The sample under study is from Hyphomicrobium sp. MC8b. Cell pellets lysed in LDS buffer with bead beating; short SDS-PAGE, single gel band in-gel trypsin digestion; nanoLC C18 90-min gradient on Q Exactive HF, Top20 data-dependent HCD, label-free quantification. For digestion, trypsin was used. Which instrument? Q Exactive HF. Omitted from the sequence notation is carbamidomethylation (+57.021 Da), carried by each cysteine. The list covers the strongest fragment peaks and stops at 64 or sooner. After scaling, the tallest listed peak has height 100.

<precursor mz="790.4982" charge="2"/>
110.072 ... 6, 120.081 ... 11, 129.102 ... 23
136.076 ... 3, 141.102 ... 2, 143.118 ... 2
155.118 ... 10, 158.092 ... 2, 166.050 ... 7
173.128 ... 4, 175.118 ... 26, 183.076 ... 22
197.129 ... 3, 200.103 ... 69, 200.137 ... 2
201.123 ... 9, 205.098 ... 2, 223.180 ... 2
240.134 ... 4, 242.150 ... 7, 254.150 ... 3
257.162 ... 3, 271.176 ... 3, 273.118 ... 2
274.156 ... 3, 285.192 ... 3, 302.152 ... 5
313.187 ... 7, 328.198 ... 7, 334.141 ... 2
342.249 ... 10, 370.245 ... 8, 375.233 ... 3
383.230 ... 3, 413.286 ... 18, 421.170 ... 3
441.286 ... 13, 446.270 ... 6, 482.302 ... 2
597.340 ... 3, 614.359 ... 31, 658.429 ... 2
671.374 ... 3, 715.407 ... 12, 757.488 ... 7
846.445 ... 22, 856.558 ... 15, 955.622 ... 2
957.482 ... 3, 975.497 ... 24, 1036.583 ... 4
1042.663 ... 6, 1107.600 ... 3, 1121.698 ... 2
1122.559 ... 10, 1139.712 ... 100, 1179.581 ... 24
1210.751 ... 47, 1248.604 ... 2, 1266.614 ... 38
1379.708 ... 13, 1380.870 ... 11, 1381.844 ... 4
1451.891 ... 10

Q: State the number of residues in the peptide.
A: Number of residues: 16.

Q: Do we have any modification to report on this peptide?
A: None to report.

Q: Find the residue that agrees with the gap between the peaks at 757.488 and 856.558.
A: A residue mass of 99.068, that of valine (V), matches the observed gap of 99.070.

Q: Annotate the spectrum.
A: 175.118 = y1 +R, 375.233 = y3 +TV, 446.270 = y4 +A, 658.429 = y6 +IV, 757.488 = y7 +V, 856.558 = y8 +V, 955.622 = y9 +V, 1042.663 = y10 +S, 1139.712 = y11 +P, 1210.751 = y12 +A, 1380.870 = y14 +GI, 1451.891 = y15 +A, 200.137 = b2 +KA, 257.162 = b3 +G, 370.245 = b4 +I, 441.286 = b5 +A, 158.092 = y1-NH3, 1121.698 = y11-H2O, 240.134 = b3-NH3, 342.249 = a4, 413.286 = a5, 242.150 = AGI internal, 383.230 = PSVV internal

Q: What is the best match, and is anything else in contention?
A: KAGIAPSVVVIVATVR (firm)
Probable co-eluting peptide: AQIAGFEM[+15.9949]TPAASLR (2+), giving 200.103 = b2, 313.187 = b3, 614.359 = y6, 715.407 = y7, 1266.614 = y12